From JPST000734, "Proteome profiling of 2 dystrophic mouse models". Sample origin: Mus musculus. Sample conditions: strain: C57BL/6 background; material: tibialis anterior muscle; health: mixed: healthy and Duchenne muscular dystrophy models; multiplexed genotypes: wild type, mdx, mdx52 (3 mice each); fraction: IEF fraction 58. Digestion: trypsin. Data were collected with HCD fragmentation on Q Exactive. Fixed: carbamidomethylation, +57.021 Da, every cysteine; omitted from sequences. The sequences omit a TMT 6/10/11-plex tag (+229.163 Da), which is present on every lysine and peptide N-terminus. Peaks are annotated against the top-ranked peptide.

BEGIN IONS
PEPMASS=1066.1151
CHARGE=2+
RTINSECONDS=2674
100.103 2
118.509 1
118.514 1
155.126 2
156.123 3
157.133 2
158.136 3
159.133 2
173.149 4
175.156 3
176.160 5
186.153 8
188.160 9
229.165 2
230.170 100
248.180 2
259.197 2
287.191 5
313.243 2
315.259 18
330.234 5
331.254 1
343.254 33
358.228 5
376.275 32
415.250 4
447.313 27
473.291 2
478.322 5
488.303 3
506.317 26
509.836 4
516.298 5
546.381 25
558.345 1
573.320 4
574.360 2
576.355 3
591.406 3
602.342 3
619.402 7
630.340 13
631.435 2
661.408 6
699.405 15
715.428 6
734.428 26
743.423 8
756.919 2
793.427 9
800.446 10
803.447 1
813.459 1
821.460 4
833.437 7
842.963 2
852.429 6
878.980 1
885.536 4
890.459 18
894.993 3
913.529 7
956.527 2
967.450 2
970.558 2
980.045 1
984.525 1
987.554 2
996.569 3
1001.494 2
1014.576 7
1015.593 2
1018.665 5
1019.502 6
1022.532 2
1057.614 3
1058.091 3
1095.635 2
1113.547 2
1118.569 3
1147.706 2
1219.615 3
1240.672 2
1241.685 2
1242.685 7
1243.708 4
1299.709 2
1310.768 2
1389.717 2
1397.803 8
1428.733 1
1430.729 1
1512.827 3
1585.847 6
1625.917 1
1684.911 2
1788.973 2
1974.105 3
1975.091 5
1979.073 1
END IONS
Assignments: 376.275 y1; 447.313 y2; 546.381 y3; 661.408 y4; 1018.665 y5; 1147.706 y6; 574.360 y6++; 1310.768 y7; 1397.803 y8; 699.405 y8++; 1512.827 y9; 756.919 y9++; 1625.917 y10; 813.459 y10++; 1788.973 y11; 894.993 y11++; 343.254 b1; 506.317 b2; 619.402 b3; 734.428 b4; 821.460 b5; 984.525 b6; 1585.847 b9; 793.427 b9++; 1684.911 b10; 842.963 b10++; 488.303 b2-H2O; 803.447 b5-H2O; 315.259 a1; 478.322 a2; 591.406 a3; 956.527 a6; 473.291 KD internal; 230.170 intact tag
Top candidate: LYIDSYEKDVAK
Reliability: 0.99
Modifications: only the fixed ones | Molecular formula: C90[13C]12H162N17[15N]3O28 | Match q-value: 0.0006 | Species: Mus musculus | Residues the ladder does not order: none
Probable co-eluting peptide: GAGTGGLGLTVEGPCEAK/2 at m/z 1066.57, with 358.228 b2; 415.250 b3; 516.298 b4; 573.320 b5; 576.355 y3; 630.340 b6; 743.423 b7; 800.446 b8; 833.437 y5; 890.459 y6; 913.529 b9; 1014.576 b10; 1019.502 y7; 1118.569 y8; 1219.615 y9; 1242.685 b12; 1299.709 b13; 1389.717 y11